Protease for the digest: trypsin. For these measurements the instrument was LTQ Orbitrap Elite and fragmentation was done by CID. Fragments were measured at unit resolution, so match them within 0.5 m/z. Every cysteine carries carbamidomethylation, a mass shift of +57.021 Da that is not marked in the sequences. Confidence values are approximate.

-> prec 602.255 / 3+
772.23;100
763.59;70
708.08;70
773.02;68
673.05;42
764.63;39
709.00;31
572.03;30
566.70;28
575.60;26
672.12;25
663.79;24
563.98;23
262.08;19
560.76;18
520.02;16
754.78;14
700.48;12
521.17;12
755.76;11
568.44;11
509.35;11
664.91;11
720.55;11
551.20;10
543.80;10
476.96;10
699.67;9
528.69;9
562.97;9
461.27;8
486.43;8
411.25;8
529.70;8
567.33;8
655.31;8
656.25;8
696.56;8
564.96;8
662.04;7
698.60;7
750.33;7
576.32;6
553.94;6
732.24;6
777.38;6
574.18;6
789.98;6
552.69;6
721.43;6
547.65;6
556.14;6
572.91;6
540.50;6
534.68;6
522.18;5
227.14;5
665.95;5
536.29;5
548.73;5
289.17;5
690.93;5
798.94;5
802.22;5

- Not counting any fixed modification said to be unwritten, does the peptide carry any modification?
  Yes, this peptide carries dioxidation on W5.

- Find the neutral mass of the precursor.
  1803.743 Da, from (m/z − 1.00728) × 3.

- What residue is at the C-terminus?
  Arginine, R.

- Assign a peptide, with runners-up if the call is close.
  TCQAW(+31.99)SSMTPHSHSR
Estimated confidence: 85%

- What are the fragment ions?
  486.43 = y4, 720.55 = y6, 411.25 = y7^2, 476.96 = y8^2, 563.98 = y10^2, 673.05 = y11^2, 708.08 = y12^2, 461.27 = b4, 262.08 = y2 or b2, 763.59 = b13-H2O^2 or y13-H2O^2, 772.23 = b13^2 or y13^2, 721.43 = y6 isotope